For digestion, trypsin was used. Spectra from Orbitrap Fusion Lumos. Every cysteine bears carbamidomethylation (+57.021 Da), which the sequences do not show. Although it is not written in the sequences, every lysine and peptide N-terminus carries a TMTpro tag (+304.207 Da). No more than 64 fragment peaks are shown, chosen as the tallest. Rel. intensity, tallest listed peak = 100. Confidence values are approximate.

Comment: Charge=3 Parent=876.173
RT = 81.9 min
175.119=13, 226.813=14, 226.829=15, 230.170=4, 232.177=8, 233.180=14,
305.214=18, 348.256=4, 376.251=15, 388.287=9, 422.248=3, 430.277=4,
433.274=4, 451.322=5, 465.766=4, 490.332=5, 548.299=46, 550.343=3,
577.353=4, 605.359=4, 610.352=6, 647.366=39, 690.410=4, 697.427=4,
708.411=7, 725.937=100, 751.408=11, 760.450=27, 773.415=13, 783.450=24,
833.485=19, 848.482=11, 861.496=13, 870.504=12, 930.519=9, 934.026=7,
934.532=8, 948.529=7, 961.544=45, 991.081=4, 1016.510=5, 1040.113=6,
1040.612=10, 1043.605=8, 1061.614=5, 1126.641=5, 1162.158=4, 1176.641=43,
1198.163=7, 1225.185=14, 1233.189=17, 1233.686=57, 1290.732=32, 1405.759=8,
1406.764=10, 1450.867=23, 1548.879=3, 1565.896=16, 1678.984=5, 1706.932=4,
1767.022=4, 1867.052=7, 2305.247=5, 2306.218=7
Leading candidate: AGDVITSLN[Deamidated]GKPISSFAALR [99%]
Calculated monoisotopic mass: 2625.4987 Da
Intensity explained: 64%
Bonds covered: 14 of 19
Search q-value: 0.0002
Stretches of unproven order: P12-I13, S14-F16, A17-L19
Peaks accounted for: 175.119 [y1]; 305.214 [intact tag]; 348.256 [a1]; 376.251 [b1]; 430.277 [y4]; 433.274 [b2]; 490.332 [int. GK]; 548.299 [b3]; 605.359 [int. N[Deamidated]GK]; 647.366 [b4]; 697.427 [y10²⁺]; 725.937 [y11²⁺]; 751.408 [y7]; 760.450 [b5]; 783.450 [y12²⁺]; 833.485 [b11²⁺]; 861.496 [b6]; 870.504 [prec-NH3³⁺]; 930.519 [b7-H2O]; 934.026 [y15²⁺]; 934.532 [y15²⁺ 13C]; 948.529 [b7]; 961.544 [y9]; 1040.113 [y17²⁺]; 1040.612 [y17²⁺ 13C]; 1043.605 [b8-H2O]; 1061.614 [b8]; 1176.641 [b9]; 1450.867 [y11]; 1548.879 [y12-NH3]; 1565.896 [y12]; 1678.984 [y13]; 1867.052 [y15]